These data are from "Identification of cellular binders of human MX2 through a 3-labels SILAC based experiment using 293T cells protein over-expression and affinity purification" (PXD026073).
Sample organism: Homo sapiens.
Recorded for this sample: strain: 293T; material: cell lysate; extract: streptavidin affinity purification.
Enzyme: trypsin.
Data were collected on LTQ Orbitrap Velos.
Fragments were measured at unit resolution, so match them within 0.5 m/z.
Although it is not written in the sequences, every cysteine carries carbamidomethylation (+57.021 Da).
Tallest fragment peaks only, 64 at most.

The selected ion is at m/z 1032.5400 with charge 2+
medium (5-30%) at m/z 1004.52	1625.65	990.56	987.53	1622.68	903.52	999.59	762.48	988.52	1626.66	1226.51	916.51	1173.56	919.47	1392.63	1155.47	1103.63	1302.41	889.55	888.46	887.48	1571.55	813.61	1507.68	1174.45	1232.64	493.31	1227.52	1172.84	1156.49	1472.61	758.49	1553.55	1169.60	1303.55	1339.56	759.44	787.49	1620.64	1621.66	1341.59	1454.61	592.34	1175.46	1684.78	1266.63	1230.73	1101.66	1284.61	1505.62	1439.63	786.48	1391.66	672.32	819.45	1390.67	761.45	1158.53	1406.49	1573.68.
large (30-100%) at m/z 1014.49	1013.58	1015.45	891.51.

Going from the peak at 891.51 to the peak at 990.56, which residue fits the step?
The residue mass of valine (V) is 99.07, which matches the gap of 99.05.

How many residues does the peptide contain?
Residue count: 19.

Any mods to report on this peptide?
Affirmative: a SILAC label on K19.

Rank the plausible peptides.
LGGTIDDCELVEGLVLTQK(+4.03)
Confidence: very high, 99%

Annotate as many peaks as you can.
- y4, 493.31
- y5, 592.34
- y7, 762.48
- y8, 891.51
- y9, 990.56
- y10, 1103.63
- y11, 1232.64
- y12, 1392.63
- y13, 1507.68
- y14, 1622.68
- y16^2+, 919.47
- b7, 672.32
- b11, 1173.56
- b12, 1302.41
- b14, 1472.61
- b15, 1571.55
- b16, 1684.78
- b11-18, 1155.47
- b12-18, 1284.61
- b13-18, 1341.59
- b14-18, 1454.61
- b15-18, 1553.55
- b11-18 M+1, 1156.49
- b11 M+1, 1174.45
- b12 M+1, 1303.55

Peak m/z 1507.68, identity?
The signal at m/z 1507.68 corresponds to y13, namely the last 13 residues (DCELVEGLVLTQK), charge 1+.

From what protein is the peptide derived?
T-complex protein 1 subunit delta (CCT4, P50991), residues 214 to 232.